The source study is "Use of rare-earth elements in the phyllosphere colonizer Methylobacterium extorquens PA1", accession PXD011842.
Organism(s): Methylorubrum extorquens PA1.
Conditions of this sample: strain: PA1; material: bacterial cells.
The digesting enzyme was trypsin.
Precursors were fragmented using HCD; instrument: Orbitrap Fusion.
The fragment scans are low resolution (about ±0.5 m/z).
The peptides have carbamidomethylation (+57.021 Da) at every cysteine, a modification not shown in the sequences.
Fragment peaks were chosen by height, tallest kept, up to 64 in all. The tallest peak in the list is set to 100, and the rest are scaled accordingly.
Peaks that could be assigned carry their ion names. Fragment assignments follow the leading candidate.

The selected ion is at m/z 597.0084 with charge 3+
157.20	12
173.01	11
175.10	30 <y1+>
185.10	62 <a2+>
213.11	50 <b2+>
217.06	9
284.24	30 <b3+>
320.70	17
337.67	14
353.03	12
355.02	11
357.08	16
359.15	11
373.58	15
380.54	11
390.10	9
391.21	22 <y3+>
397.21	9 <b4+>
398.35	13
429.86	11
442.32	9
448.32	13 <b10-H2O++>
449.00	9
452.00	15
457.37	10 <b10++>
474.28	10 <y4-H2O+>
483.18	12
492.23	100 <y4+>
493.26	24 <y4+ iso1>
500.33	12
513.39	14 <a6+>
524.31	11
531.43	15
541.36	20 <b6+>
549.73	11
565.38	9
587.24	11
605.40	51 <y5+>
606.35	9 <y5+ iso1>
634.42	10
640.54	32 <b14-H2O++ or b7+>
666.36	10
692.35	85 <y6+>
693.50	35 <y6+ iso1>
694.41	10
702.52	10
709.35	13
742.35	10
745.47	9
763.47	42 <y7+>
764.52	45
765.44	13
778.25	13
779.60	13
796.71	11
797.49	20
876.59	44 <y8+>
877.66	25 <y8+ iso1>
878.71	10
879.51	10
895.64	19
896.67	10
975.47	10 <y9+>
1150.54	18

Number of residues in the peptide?
The peptide is 18 residues long.

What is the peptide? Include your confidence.
1) VLALSGVSSVLASLTSER: confident

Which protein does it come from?
Iron-sulfur cluster carrier protein (KEC54_26185, A0AAX3WE89), residues 66 to 83 (not unique: other genes encoding it, 1).

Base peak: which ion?
That's y4+ at m/z 492.23, in other words the last 4 residues (TSER), charge 1+.

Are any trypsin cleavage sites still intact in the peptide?
No missed sites.